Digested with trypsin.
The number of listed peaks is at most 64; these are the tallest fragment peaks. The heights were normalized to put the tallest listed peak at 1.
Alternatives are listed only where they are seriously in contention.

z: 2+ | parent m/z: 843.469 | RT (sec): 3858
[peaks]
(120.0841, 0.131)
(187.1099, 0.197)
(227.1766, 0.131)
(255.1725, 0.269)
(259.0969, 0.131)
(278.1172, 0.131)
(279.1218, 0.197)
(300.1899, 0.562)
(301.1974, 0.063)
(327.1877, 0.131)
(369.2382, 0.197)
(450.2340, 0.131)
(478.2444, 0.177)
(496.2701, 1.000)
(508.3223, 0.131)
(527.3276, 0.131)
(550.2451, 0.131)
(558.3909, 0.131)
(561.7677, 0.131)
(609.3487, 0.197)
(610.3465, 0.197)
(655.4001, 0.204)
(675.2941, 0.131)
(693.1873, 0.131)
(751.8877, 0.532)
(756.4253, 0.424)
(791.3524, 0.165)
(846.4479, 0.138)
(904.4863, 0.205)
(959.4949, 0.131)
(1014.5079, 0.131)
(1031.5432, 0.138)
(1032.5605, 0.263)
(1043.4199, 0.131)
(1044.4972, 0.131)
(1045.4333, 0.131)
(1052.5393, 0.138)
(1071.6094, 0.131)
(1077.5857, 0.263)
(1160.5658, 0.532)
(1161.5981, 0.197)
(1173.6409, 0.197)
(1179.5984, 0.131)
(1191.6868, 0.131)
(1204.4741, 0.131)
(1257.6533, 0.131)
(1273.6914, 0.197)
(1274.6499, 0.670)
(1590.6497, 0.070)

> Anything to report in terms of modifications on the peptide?
No, none.

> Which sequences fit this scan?
SVLLLEQFFLPHSR (confidence 0.99)

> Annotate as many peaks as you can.
496.2701 y4+
609.3487 y5+
756.4253 y6+
1031.5432 y8+
1160.5658 y9+
1273.6914 y10+
187.1099 b2+
300.1899 b3+
655.4001 b6+
1077.5857 b9+
478.2444 y4-H2O+
1014.5079 y8-NH3+
1173.6409 b10-NH3+
227.1766 internal LL